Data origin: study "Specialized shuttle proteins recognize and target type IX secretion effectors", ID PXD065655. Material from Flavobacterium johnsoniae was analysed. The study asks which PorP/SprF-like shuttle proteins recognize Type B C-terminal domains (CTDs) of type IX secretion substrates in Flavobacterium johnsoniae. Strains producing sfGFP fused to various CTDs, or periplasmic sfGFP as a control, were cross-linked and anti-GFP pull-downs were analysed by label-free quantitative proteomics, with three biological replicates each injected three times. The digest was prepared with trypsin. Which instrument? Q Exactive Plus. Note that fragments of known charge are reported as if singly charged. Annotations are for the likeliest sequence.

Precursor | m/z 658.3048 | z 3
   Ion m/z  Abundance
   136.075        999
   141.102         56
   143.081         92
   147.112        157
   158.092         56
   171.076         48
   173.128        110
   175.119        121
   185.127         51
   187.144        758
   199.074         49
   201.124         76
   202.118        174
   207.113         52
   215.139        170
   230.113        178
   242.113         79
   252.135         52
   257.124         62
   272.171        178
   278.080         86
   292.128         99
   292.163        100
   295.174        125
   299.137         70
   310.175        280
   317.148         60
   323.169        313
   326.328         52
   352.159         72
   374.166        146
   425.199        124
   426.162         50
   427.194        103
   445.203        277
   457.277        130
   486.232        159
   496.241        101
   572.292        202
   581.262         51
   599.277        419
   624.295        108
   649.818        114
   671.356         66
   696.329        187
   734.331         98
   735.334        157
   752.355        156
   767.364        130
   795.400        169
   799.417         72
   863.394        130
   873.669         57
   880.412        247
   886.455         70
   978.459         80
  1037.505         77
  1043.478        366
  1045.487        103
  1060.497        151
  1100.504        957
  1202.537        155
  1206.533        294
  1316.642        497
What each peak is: 147.112 y1 | 310.175 y2 | 425.199 y3 | 496.241 y4 | 624.295 y5 | 752.355 y6 | 880.412 y7 | 1043.478 y8 | 1206.533 y9 | 230.113 b2 | 317.148 b3 | 374.166 b4 | 445.203 b5 | 599.277 b7 | 696.329 b8 | 767.364 b9 | 292.163 y2-18 | 735.334 y6-17 | 863.394 y7-17 | 299.137 b3-18 | 427.194 b5-18 | 581.262 b7-18 | 202.118 a2 | 252.135 internal PGP | 257.124 internal QQ | 292.128 internal YQ | 323.169 internal APGP | 486.232 internal PGPAY | 136.075 imm(Y)
ID: (cam)-TASGAPGPAYYQQQADYK, moderate, 75%
Neutral mass: 1971.893 Da